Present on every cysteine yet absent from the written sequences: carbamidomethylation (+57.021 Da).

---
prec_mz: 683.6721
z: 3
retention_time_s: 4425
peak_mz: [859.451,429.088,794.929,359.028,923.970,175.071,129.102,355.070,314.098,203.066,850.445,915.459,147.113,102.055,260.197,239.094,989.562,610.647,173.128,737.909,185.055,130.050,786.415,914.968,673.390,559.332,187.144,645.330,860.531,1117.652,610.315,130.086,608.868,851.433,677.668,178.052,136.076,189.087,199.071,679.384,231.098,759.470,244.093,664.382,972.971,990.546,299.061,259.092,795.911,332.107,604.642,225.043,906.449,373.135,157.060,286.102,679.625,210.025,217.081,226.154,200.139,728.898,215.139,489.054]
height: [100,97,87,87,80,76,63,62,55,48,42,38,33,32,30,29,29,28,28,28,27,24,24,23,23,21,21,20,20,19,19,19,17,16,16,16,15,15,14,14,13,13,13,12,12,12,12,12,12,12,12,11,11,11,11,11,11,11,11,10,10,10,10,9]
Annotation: 147.11 [y(1)]; 260.20 [y(2)]; 759.47 [y(6)]; 989.56 [y(8)]; 1117.65 [y(9)]; 559.33 [y(9)++]; 608.87 [y(10)++]; 673.39 [y(11)++]; 737.91 [y(12)++]; 794.93 [y(13)++]; 859.45 [y(14)++]; 923.97 [y(15)++]; 645.33 [y(16)+++]; 203.07 [b(2)]; 332.11 [b(3)]; 129.10 [y(1)-H2O]; 130.09 [y(1)-NH3]; 664.38 [y(11)-H2O++]; 728.90 [y(12)-H2O++]; 786.42 [y(13)-NH3++]; 850.45 [y(14)-H2O++]; 914.97 [y(15)-H2O++]; 915.46 [y(15)-NH3++]; 185.06 [b(2)-H2O]; 314.10 [b(3)-H2O]; 175.07 [a(2)]; 677.67 [precursor-H2O+++]; 187.14 [int. TL-CO]; 189.09 [int. SE-CO]; 199.07 [int. SE-H2O]; 215.14 [int. TL]; 217.08 [int. SE]; 231.10 [int. ET]; 244.09 [int. EN]; 259.09 [int. EE]; 373.14 [int. EEN]; 102.06 [Imm-E]
Best candidate: DSEENEEVKETTLRELK - almost certain, 99%
Modified residues: none | Formula: C84H141N23O36 | Calculated mass: 2047.9910 Da | Explained intensity: 65% | Source protein: Cyclin-dependent kinase-like 5 (CDKL5, O76039) | Stretches of unproven order: E10-T11, T12-E15

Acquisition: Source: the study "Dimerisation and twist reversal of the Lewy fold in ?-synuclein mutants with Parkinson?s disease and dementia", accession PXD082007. Taxon: Homo sapiens. Proteolysis was carried out with trypsin. MS2 fragmentation method: HCD.